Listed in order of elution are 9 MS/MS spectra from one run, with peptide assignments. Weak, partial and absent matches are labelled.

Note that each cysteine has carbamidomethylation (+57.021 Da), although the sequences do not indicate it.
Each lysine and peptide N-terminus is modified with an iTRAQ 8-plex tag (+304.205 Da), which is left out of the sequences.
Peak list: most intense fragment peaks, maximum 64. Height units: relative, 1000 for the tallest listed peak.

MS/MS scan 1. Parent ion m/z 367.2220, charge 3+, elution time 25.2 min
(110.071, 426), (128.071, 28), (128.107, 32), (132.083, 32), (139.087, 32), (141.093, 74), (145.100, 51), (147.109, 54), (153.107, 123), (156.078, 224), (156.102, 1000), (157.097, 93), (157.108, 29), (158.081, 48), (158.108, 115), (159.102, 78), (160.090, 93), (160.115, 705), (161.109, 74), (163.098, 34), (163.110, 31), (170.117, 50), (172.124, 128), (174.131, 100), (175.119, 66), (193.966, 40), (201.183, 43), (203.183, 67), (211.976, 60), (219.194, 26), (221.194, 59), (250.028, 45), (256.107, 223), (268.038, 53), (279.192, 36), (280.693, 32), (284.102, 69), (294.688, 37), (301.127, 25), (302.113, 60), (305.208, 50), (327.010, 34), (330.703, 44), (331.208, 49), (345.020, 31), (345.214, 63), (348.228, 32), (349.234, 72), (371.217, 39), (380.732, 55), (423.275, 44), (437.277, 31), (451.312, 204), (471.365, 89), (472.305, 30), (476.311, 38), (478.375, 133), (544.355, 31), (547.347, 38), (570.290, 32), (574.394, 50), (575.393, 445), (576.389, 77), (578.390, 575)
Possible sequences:
- IRDAIAH: 0.50
Explained peaks: Imm-H (110.071); y1 (156.078); b3^2 (345.214); b4^2 (380.732); b5^2 (437.277); b2 (574.394)

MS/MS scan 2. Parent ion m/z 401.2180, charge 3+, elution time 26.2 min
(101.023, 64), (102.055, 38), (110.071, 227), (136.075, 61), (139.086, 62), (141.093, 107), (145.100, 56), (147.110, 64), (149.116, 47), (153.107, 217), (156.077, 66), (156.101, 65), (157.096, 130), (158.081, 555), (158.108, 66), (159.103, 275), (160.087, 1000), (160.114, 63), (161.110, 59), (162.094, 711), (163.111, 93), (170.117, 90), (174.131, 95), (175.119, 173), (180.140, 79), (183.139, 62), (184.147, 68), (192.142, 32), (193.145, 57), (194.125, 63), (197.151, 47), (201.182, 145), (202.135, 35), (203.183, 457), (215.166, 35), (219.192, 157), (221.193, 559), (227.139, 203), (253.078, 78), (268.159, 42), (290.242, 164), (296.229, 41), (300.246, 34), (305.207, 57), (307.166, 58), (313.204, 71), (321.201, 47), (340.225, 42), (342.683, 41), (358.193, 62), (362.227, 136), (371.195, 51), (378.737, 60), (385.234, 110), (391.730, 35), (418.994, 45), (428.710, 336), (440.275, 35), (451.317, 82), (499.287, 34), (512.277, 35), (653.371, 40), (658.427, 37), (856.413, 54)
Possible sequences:
- GHGGAGDILT: 0.45
Explained peaks: y1-H2O (102.055); Imm-H (110.071); cleaved tag (305.207); b4^2 (307.166); b5^2 (342.683); b1 (362.227); b6^2 (371.195); b7^2 (428.710); b2 (499.287); b7 (856.413)

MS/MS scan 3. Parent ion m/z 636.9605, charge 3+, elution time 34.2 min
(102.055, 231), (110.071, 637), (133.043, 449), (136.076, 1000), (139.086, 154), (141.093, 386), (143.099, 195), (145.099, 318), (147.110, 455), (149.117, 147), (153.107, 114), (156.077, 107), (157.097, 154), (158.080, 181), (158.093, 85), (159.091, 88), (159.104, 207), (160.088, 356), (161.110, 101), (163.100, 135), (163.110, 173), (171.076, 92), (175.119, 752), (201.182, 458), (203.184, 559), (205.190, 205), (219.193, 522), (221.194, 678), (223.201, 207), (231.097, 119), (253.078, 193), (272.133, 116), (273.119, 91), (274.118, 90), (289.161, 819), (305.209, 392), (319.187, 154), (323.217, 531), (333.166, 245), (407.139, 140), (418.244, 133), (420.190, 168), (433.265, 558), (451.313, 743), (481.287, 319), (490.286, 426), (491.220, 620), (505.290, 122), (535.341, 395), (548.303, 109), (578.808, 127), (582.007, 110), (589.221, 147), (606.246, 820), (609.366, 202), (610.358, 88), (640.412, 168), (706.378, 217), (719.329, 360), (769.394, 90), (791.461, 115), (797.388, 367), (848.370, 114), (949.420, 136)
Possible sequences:
- QGFCYTEIN(+0.98)SN(+0.98)NR: 0.95
Explained peaks: Imm-E (102.055); Imm-C(cam) (133.043); Imm-Y (136.076); y1-NH3 (158.093); y1 (175.119); y2-NH3 (272.133); y2 (289.161); cleaved tag (305.209); b1 (433.265); b2 (490.286); y4 (491.220); y5-NH3 (589.221); y5 (606.246); a3 (609.366); y6 (719.329); a4 (769.394); b4 (797.388); y7 (848.370); y8 (949.420)

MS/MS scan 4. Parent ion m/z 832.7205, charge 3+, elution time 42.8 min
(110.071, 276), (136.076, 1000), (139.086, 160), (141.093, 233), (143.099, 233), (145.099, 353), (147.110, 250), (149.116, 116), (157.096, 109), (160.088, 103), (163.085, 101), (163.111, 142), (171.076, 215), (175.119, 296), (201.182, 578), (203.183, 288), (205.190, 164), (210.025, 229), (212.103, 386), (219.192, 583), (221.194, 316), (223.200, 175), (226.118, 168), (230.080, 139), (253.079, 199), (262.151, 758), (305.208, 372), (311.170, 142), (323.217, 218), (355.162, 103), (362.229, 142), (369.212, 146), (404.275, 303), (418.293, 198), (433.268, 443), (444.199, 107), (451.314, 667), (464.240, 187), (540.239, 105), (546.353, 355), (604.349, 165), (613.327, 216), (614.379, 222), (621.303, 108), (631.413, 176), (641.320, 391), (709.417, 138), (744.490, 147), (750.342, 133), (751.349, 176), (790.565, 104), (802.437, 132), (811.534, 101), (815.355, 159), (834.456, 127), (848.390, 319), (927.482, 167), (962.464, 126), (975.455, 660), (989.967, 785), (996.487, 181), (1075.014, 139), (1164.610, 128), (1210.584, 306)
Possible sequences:
- QIYGN(+0.98)DVDYM(+15.99)PQEMLDSR with an M+1 precursor: 0.85
Explained peaks: Imm-Y (136.076); y1 (175.119); y2 (262.151); int. PQE (355.162); b1 (433.268); b2 (546.353); y5 (621.303); b3 (709.417); y6 (750.342); y6 iso1 (751.349); y8 (975.455); b6 (996.487); b8 (1210.584)

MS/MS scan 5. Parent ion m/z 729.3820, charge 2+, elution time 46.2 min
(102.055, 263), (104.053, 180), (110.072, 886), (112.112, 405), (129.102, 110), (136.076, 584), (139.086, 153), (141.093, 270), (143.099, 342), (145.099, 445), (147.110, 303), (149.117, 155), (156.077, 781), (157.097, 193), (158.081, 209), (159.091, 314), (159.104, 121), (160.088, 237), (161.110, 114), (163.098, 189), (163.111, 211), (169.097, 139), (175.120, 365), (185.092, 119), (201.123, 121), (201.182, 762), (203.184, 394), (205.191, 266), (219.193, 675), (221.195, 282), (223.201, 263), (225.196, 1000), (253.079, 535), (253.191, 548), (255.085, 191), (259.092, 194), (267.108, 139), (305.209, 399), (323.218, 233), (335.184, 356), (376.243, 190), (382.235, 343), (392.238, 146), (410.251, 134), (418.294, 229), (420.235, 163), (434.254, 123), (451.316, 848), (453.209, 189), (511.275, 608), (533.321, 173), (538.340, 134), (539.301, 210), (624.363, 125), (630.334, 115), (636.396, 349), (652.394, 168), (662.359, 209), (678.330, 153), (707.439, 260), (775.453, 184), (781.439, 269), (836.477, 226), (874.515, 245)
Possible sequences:
- LDEIVMPAEH: 0.85
Explained peaks: Imm-E (102.055); Imm-M (104.053); Imm-H (110.072); y1 (156.077); y2-H2O (267.108); cleaved tag (305.209); b1 (418.294); y4 (453.209); b2 (533.321); b3 (662.359); b4 (775.453); b5 (874.515)

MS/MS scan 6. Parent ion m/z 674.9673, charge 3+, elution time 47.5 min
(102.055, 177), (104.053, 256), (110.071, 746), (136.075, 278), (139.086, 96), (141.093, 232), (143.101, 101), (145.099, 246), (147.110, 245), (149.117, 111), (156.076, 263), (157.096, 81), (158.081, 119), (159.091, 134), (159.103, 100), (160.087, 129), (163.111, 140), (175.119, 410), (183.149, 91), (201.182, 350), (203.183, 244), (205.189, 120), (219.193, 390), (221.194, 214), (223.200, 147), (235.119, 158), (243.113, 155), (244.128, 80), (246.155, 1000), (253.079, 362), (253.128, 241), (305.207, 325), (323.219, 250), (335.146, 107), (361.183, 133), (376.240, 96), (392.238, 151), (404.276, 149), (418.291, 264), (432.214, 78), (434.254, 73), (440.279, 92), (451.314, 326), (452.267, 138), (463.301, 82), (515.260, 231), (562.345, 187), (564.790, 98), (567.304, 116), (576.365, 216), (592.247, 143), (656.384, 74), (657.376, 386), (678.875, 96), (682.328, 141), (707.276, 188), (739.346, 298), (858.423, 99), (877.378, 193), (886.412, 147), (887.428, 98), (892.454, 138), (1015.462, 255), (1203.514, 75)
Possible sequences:
- FDN(+0.98)GFEMGLDCAN(+0.98)AR: 0.99
Explained peaks: Imm-E (102.055); Imm-M (104.053); y1 (175.119); y2 (246.155); y3 (361.183); y4 (432.214); b2 (567.304); y5 (592.247); b3 (682.328); y6 (707.276); b4 (739.346); a5 (858.423); y8 (877.378); b5 (886.412); b6 (1015.462); b8 (1203.514)

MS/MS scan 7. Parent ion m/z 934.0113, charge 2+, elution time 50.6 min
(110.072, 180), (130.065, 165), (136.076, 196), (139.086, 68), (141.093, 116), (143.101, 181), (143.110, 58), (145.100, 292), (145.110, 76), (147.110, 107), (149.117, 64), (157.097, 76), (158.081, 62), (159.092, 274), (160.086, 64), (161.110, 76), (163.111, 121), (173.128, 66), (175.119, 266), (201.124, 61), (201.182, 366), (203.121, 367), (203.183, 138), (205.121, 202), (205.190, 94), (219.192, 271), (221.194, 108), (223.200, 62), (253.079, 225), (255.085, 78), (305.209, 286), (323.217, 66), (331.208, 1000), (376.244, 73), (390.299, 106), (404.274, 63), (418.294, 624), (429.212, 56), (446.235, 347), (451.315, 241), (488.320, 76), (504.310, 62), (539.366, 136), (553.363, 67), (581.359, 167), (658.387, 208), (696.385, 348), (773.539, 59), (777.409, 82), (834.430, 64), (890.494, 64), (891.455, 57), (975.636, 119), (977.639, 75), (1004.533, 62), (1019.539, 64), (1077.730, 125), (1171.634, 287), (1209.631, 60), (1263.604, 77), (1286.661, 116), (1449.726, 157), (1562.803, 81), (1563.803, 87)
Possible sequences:
- IYN(+0.98)GVIEDVIN(+0.98)GVR: 0.99
Explained peaks: Imm-Y (136.076); y1 (175.119); y3 (331.208); a1 (390.299); b1 (418.294); y4-NH3 (429.212); y4 (446.235); a2 (553.363); b2 (581.359); y6 (658.387); b3 (696.385); y11 (1171.634); b8 (1209.631); y12 (1286.661); y13 (1449.726)

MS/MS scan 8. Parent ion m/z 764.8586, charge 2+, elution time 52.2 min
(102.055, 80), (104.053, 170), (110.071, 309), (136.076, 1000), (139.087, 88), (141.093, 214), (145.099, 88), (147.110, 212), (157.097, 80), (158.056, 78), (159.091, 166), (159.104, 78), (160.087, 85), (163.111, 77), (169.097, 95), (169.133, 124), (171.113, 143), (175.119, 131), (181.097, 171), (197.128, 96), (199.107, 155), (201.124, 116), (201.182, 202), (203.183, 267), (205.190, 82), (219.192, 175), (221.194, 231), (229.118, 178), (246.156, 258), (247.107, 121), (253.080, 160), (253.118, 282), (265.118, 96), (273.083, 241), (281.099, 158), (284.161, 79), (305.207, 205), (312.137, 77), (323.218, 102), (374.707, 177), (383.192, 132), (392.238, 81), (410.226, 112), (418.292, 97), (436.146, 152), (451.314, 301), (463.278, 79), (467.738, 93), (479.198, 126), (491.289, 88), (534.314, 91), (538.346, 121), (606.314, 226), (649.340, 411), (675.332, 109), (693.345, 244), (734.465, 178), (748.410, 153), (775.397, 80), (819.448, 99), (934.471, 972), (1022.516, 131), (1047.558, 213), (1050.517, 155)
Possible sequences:
- WDSPPYPTMM: 0.55
Explained peaks: Imm-M (104.053); Imm-Y (136.076); Imm-W (159.091); y2 (281.099); y4 (479.198); b1 (491.289); b2 (606.314); b3-H2O (675.332); b3 (693.345); a6 (1022.516); b6 (1050.517)

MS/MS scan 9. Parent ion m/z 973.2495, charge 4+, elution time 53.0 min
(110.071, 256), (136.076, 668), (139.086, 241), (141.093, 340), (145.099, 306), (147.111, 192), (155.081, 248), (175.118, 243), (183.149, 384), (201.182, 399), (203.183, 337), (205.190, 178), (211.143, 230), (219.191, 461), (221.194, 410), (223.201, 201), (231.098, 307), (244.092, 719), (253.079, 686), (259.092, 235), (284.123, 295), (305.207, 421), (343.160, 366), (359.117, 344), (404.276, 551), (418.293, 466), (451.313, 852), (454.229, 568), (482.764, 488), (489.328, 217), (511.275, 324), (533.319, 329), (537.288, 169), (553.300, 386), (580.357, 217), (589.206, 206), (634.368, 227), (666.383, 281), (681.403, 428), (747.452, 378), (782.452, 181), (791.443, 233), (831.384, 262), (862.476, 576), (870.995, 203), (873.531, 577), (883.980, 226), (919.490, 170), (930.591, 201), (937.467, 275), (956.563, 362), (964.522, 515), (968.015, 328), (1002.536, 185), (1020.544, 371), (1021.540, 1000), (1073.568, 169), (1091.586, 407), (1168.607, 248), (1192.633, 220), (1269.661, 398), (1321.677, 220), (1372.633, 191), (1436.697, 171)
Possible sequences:
- VETIDGTATEDQDYIPIN(+0.98)QVITFGPGETEK: 0.45
- VETIDGTATEDQDYIPINQVITFGPGETEK with an M+1 precursor: 0.30
- VETIDGTATEDQDYIPINQ(+0.98)VITFGPGETEK: 0.10
Explained peaks (best match): Imm-Y (136.076); int. GP (155.081); int. IP-CO (183.149); int. IP (211.143); int. ET (231.098); int. DQ (244.092); int. PGE (284.123); int. N(+0.98)QV (343.160); int. DQD (359.117); b1 (404.276); y1 (451.313); int. PIN(+0.98)Q (454.229); y6^2 (482.764); y7^2 (511.275); b2 (533.319); y2 (580.357); b3 (634.368); y3 (681.403); b4 (747.452); b5 (862.476); b6 (919.490); y6 (964.522); y15^2 (968.015); b7-H2O (1002.536); b7 (1020.544); y7 (1021.540); b8-H2O (1073.568); b8 (1091.586); y8 (1168.607); b9 (1192.633); y9 (1269.661); b10 (1321.677); b11 (1436.697)

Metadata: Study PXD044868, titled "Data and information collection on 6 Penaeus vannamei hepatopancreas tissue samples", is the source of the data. The origin of the sample is Penaeus vannamei. Conditions of this sample: material: hepatopancreas; treatment: white spot syndrome virus infection; time: 12 h post infection. Proteins were proteolysed with trypsin. The mass spectrometer was Q Exactive HF.